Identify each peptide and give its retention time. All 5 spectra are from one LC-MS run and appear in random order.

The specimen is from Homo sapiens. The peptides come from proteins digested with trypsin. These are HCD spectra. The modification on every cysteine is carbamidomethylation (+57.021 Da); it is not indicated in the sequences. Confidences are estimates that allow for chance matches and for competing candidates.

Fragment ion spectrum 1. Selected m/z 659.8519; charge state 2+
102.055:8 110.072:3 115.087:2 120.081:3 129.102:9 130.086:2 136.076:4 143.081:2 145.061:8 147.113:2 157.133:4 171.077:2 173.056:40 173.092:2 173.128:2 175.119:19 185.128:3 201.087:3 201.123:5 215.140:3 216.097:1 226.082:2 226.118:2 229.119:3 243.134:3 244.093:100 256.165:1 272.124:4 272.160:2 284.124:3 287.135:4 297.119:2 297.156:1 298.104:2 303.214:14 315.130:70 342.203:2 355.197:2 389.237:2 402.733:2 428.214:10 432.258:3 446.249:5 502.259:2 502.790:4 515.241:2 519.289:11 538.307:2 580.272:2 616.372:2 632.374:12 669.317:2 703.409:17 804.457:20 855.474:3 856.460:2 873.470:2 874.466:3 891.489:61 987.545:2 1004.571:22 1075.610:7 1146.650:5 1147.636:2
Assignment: (+43.01)-EAALSTALSEKR (0.99)
Marked peaks: y(1) at 175.119, y(2) at 303.214, y(3) at 432.258, y(4) at 519.289, y(5) at 632.374, y(6) at 703.409, y(7) at 804.457, y(7) 2+ at 402.733, y(8) at 891.489, y(8) 2+ at 446.249, y(9) at 1004.571, y(9) 2+ at 502.790, y(10) at 1075.610, y(10) 2+ at 538.307, y(11) at 1146.650, b(1) at 173.056, b(2) at 244.093, b(3) at 315.130, b(4) at 428.214, b(5) at 515.241, y(4)-NH3 at 502.259, y(8)-H2O at 873.470, y(8)-NH3 at 874.466, y(9)-NH3 at 987.545, b(2)-H2O at 226.082, b(3)-H2O at 297.119, b(7)-H2O at 669.317, a(1) at 145.061, a(2) at 216.097, a(3) at 287.135, int. AA-CO at 115.087, int. AA at 143.081, int. AL-CO at 157.133, int. TA at 173.092, int. LS-CO at 173.128, int. AL at 185.128, int. LS at 201.123, int. AAL at 256.165, int. ALS at 272.160, imm. E at 102.055
RT (min): 27.7

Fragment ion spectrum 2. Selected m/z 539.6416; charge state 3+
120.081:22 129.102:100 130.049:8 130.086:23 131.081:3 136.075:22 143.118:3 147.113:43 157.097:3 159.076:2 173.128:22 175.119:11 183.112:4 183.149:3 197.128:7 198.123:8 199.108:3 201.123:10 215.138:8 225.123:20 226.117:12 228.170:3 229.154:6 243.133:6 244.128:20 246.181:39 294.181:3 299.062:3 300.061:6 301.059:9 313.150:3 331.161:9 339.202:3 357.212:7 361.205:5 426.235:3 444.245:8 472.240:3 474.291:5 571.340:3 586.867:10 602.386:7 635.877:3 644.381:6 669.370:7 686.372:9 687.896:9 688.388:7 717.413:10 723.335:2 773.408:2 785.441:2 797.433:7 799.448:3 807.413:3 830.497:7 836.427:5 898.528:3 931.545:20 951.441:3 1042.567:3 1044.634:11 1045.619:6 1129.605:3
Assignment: (+43.01)-SLSNKLTLDKLDVK (0.90)
Marked peaks: y(1) at 147.113, y(2) at 246.181, y(3) at 361.205, y(4) at 474.291, y(5) at 602.386, y(6) at 717.413, y(7) at 830.497, y(8) at 931.545, y(9) at 1044.634, y(10) 2+ at 586.867, b(2) at 244.128, b(3) at 331.161, y(1)-H2O at 129.102, y(1)-NH3 at 130.086, y(2)-H2O at 228.170, y(2)-NH3 at 229.154, b(2)-H2O at 226.117, b(3)-H2O at 313.150, int. LDK at 357.212, int. DKLD at 472.240
RT (min): 33.5

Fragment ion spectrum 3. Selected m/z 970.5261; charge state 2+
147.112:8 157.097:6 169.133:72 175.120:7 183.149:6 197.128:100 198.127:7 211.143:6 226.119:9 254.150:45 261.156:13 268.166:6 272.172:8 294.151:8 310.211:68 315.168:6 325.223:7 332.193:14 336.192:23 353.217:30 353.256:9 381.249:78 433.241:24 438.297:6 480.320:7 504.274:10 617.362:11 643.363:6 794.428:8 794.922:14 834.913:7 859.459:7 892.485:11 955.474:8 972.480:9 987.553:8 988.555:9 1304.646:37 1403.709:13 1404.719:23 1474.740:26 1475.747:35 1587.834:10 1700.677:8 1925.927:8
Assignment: (+43.01)-IPVIAVDSDKNQLATANK (0.99)
Marked peaks: y(1) at 147.112, y(2) at 261.156, y(3) at 332.193, y(4) at 433.241, y(5) at 504.274, y(6) at 617.362, y(8) at 859.459, y(9) at 987.553, y(12) at 1304.646, y(13) at 1403.709, y(14) at 1474.740, y(15) at 1587.834, y(15) 2+ at 794.428, y(17) 2+ at 892.485, b(1) at 157.097, b(2) at 254.150, b(3) at 353.217, y(3)-NH3 at 315.168, a(3) at 325.223, int. PVI at 310.211, int. PVIA at 381.249, int. PVIAV at 480.320, y(9) M+1 at 988.555, y(14) M+1 at 1475.747
RT (min): 38.0

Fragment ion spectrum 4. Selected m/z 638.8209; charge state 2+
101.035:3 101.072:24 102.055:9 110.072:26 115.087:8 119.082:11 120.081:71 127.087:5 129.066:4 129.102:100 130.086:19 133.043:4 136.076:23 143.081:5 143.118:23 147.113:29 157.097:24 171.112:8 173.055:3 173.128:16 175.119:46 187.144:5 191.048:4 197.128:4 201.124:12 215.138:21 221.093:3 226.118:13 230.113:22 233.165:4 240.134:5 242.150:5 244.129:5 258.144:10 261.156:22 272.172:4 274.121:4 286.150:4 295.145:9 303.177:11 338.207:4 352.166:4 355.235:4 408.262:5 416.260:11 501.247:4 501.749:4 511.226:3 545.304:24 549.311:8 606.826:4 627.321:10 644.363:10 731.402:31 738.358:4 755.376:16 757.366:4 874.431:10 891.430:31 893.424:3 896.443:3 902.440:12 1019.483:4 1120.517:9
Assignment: (+43.01)-ITQCSVEIQR (0.99)
Marked peaks: y(1) at 175.119, y(2) at 303.177, y(3) at 416.260, y(4) at 545.304, y(5) at 644.363, y(6) at 731.402, y(7) at 891.430, y(8) at 1019.483, b(1) at 157.097, b(2) at 258.144, y(2)-NH3 at 286.150, y(8)-H2O 2+ at 501.247, b(2)-H2O at 240.134, a(1) at 129.102, imm. Q at 101.072, imm. E at 102.055, imm. C(cam) at 133.043, y(8)-H2O 2+ M+1 at 501.749
RT (min): 29.6

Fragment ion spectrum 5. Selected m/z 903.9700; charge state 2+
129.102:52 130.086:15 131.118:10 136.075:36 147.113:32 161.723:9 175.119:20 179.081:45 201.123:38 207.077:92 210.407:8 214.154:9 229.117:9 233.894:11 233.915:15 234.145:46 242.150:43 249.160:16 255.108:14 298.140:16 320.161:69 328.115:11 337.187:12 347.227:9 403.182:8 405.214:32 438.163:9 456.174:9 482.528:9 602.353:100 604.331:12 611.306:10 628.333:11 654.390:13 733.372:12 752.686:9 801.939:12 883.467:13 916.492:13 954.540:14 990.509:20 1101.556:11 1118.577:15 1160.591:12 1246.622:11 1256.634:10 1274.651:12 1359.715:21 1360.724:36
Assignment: (+43.01)-YLQLQQEKEQELSK (0.99)
Marked peaks: y(1) at 147.113, y(2) at 234.145, y(3) at 347.227, y(5) at 604.331, y(6) at 733.372, y(8) at 990.509, y(9) at 1118.577, y(10) at 1246.622, y(11) at 1359.715, b(1) at 207.077, b(2) at 320.161, y(1)-H2O at 129.102, y(1)-NH3 at 130.086, y(9)-NH3 at 1101.556, a(1) at 179.081, int. LS at 201.123, int. LQ-CO at 214.154, int. LQ at 242.150, imm. Y at 136.075
RT (min): 30.5